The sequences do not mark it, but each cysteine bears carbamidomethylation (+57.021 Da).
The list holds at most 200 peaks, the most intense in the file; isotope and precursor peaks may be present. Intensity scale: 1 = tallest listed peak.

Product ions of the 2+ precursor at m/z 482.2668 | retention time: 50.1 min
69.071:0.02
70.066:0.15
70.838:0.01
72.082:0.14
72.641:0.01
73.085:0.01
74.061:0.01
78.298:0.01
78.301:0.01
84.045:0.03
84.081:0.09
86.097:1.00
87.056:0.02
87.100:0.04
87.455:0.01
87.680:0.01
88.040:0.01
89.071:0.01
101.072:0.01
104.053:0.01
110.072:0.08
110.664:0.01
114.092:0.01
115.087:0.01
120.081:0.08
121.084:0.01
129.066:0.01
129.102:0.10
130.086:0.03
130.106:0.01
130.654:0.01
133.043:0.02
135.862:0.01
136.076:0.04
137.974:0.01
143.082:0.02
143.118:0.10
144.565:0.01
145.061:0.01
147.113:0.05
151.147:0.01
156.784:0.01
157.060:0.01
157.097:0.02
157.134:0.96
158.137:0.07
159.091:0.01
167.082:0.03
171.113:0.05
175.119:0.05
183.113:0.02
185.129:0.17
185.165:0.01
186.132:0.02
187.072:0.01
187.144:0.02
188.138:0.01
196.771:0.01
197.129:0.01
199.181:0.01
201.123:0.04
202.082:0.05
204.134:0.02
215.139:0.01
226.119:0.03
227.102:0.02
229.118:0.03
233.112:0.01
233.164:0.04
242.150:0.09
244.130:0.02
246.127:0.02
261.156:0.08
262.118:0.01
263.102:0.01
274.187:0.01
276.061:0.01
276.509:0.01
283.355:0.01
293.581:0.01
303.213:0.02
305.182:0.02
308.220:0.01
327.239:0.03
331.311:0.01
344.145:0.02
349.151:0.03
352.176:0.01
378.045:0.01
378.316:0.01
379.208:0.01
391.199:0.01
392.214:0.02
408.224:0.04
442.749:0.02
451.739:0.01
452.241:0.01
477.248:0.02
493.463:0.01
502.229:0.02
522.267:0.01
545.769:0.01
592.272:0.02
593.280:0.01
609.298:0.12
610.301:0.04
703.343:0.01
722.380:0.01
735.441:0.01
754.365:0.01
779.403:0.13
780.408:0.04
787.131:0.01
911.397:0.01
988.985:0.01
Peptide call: AIGISNFNK
Certainty: confident, 99%
Competing matches: none in contention
Mass error: +0.5 ppm
Matched intensity: 70%
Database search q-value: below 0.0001
Species: Dicentrarchus labrax
Residues the ladder does not order: A1-I2
Labelled peaks: 86.097 -> immonium L/I; 157.134 -> a2; 185.129 -> b2; 779.403 -> y7; 609.298 -> y5; 129.102 -> y1-H2O; 143.118 -> internal IG-CO; 242.150 -> b3; 84.081 -> immonium K-NH3; 120.081 -> immonium F; 261.156 -> y2; 158.137 -> a2 13C; 202.082 -> internal SN; 147.113 -> y1; 171.113 -> internal IG; 780.408 -> y7 13C; 408.224 -> y3; 87.100 -> immonium L/I 13C; 610.301 -> y5 13C; 201.123 -> internal IS; 130.086 -> y1-NH3; 349.151 -> internal SNF; 186.132 -> b2 13C; 244.130 -> y2-NH3; 183.113 -> internal IS-H2O; 592.272 -> y5-NH3; 87.056 -> immonium N; 262.118 -> internal NF; 593.280 -> y5-NH3 13C; 391.199 -> y3-NH3; 722.380 -> y6; 130.106 -> y1-H2O 13C; 121.084 -> immonium F 13C; 522.267 -> y4

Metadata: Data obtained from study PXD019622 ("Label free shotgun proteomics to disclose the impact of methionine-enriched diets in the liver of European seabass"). The sample comes from Dicentrarchus labrax. The sample: material: liver; time: 85 days of feeding. The proteins were cleaved with trypsin. Measured on Q Exactive.